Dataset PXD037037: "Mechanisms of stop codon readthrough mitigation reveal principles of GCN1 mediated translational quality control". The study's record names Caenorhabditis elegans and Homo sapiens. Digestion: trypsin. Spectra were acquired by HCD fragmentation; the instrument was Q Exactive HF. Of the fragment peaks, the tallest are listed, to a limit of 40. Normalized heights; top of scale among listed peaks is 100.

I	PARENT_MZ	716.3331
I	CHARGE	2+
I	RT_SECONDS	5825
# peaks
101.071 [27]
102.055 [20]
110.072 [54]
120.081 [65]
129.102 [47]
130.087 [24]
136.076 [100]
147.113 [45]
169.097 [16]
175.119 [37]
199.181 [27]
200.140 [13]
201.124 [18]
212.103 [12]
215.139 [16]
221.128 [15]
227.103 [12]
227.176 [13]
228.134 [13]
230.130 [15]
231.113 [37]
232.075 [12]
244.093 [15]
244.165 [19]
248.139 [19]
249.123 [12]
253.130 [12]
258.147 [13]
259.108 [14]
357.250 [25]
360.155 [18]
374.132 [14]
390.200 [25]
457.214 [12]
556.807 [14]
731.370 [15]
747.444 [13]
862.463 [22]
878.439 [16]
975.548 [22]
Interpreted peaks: y1 (147.113); y3 (390.200); y6 (731.370); y7 (878.439); y1-18 (129.102); y1-17 (130.087); y2-18 (258.147); b2-17 (259.108); b3-17 (374.132); a1 (101.071); a2 (248.139); int NI-28 (200.140); int NI (228.134); int NE (244.093); Imm-E (102.055); Imm-F (120.081); Imm-Y (136.076)
Best hit: QFDYFNNINEK
Est. probability: 90%
Calculated mass: 1430.6466 Da | Precursor mass error: +3.5 ppm | Matched intensity: 52% | Bond coverage: 4 of 10 | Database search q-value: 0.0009 | From protein: PB1 domain-containing protein (hpo-35, Q93726) | Position in protein: 390-400 | Residues the ladder does not order: Q1-Y4, N6-I8, N9-E10